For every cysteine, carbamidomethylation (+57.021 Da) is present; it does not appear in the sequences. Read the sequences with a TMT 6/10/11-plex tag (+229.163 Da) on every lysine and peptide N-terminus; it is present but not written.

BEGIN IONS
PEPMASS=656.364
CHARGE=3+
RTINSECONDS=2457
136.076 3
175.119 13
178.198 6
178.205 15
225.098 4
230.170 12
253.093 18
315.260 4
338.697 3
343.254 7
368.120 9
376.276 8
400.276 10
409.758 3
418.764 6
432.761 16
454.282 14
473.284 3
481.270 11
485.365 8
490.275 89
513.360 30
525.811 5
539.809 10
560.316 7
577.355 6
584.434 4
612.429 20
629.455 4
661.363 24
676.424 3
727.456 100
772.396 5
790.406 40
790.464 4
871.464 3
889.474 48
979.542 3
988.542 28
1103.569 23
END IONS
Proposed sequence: LGLVDHDVVETSNLAR (very high, 99%)
Mods: only the fixed ones | Molecular formula: C82[13C]4H144N23[15N]O28 | Monoisotopic mass: 1966.0686 Da | Bond coverage: 13 of 15 | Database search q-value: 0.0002 | Taxon: Mus musculus | Order taken from the database: N13-A15
Peak identities:
y1 175.119
y4 473.284
y5 560.316
y6 661.363
y7 790.406
y8 889.474
y9 988.542
y10 1103.569
b1 343.254
b2 400.276
b3 513.360
b4 612.429
b5 727.456
b6++ 432.761
b7 979.542
b7++ 490.275
b8++ 539.809
y7-H2O 772.396
y8-H2O 871.464
b7-H2O++ 481.270
a1 315.260
a3 485.365
a4 584.434
internal-DH-CO 225.098
internal-DH 253.093
internal-DHD 368.120
intact tag 230.170

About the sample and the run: The material is from Mus musculus. Conditions of this sample: run type: fraction series; material: liver; genotype: Hlcs floxed; time: 24 h fasted; tmt mix: eGFP-injected control and iCre-injected Hlcs liver knockout; fraction: 1. The proteins had been digested by trypsin. Precursors were fragmented using HCD; instrument: Orbitrap Fusion Lumos.